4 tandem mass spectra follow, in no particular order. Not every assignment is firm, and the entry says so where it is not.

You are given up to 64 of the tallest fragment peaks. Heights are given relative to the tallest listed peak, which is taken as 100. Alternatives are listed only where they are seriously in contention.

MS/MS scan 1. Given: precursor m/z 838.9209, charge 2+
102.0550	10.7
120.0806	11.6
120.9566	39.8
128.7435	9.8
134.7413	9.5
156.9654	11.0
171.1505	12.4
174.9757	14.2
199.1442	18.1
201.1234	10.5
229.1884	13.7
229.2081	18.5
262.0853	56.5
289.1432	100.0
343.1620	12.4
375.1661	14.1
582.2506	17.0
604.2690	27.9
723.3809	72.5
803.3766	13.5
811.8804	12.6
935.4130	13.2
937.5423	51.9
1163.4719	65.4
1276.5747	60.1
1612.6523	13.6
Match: NM[+15.9949]ITGAAQMDGGILVVA
Certainty: 0.85
Molecular formula: C70H121N19O24S2; Calculated monoisotopic mass: 1675.8273 Da; Precursor error: -0.0 ppm; Observed mass: 1675.827 Da
Fragment ions:
b2 262.0853
int DGGI 343.1620
b3 375.1661
b6 604.2690
b8 803.3766
b12 1163.4719
b13 1276.5747

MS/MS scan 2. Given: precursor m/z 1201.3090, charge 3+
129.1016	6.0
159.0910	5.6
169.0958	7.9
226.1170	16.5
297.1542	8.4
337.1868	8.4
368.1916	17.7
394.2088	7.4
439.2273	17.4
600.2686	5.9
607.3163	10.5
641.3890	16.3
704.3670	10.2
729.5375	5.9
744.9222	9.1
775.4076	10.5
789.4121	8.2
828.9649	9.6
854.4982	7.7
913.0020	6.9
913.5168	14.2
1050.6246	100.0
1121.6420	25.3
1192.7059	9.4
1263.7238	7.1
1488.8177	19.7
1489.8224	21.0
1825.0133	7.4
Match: VSTGSLIMVFEAEGAAAAAPAPAPQAAAPVAAAPAAAALK isolated at M+1
Certainty: 0.60
Observed mass: 3600.905 Da (M+1 peak)
Fragment ions:
y1-H2O 129.1016
b2-H2O 169.0958
int PQ 226.1170
int APQ 297.1542
int APQA 368.1916
int PQAAA 439.2273
y7 641.3890
y17²⁺ 744.9222
b8 789.4121
y19²⁺ 828.9649
y10 854.4982
y21²⁺ 913.0020
y12 1050.6246
y13 1121.6420
y14 1192.7059
y15 1263.7238
y17 1488.8177
y17 iso1 1489.8224
y21 1825.0133

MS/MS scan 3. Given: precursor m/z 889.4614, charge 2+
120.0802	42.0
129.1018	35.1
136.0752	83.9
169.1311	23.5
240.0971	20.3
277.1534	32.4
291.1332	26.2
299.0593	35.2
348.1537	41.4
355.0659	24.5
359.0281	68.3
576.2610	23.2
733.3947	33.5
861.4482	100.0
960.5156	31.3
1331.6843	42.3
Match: [+26.0157]-TYGVELEVGAPQVAYR
Certainty: 0.40
Observed mass: 1776.908 Da
Fragment ions:
imm(Y) 136.0752
b2 291.1332
b3 348.1537
b5 576.2610
y6 733.3947
y8 861.4482
y9 960.5156
y12 1331.6843

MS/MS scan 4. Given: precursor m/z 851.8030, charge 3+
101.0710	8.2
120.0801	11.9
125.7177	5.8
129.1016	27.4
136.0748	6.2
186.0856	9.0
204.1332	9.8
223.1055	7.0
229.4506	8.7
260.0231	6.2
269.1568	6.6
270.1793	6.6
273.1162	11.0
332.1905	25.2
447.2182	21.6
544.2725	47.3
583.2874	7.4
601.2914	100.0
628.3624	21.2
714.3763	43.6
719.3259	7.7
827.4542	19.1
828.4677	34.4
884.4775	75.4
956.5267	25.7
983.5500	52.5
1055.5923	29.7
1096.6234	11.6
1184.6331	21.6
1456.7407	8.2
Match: KVVSDVSLQVESGQIVGLLGPN[+0.9840]GAGK isolated at M+1
Certainty: 0.90
Molecular formula: C111H190N30O38; Calculated monoisotopic mass: 2551.3857 Da; Observed mass: 2552.387 Da (M+1 peak)
Fragment ions:
imm(Q) 101.0710
y1-H2O 129.1016
int GQ 186.0856
y2 204.1332
int IVG 270.1793
int SGQ 273.1162
y4 332.1905
y5 447.2182
y6 544.2725
y7 601.2914
b6 628.3624
y8 714.3763
y9 827.4542
b8 828.4677
y10 884.4775
b9 956.5267
y11 983.5500
b10 1055.5923
y12 1096.6234
b11 1184.6331
b14 1456.7407

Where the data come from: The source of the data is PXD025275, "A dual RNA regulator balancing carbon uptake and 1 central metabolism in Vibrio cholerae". This one is from Vibrio cholerae O1 biovar El Tor str. N16961. Sample details: material: cell lysate immunoprecipitate; genotype: wild type with SPA-tagged vcdP over-expression plasmid; treatment: anti-FLAG pull-down; medium: LB; time: mid-log phase. Digestion of the proteins employed trypsin. The measurements used Q Exactive Plus as the mass spectrometer and HCD for fragmentation.